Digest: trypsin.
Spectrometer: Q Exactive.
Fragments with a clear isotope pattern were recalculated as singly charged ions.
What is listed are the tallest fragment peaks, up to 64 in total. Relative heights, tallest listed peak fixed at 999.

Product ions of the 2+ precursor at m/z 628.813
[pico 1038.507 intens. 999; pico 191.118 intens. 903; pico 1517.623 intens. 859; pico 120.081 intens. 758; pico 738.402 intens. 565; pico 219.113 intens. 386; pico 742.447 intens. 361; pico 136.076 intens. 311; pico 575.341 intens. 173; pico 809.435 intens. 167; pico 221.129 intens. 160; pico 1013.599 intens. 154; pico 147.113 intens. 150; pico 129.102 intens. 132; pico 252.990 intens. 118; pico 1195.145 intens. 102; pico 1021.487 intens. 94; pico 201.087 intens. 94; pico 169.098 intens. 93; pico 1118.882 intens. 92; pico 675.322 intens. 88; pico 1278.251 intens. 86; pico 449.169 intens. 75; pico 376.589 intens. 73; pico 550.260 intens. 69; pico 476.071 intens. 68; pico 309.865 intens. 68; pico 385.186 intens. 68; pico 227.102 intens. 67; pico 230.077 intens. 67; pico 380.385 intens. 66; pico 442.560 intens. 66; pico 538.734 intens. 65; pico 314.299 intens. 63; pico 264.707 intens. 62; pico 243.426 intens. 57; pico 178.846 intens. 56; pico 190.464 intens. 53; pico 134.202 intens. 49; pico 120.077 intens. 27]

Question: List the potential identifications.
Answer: AFDNAYSDLLK
Confidence: 99%

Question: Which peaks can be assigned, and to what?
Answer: 120.08: imm. F, 129.10: y1-H2O, 136.08: imm. Y, 147.11: y1, 191.12: a2, 219.11: b2, 230.08: internal DN, 575.34: y5, 738.40: y6, 809.44: y7, 1021.49: y9-NH3, 1038.51: y9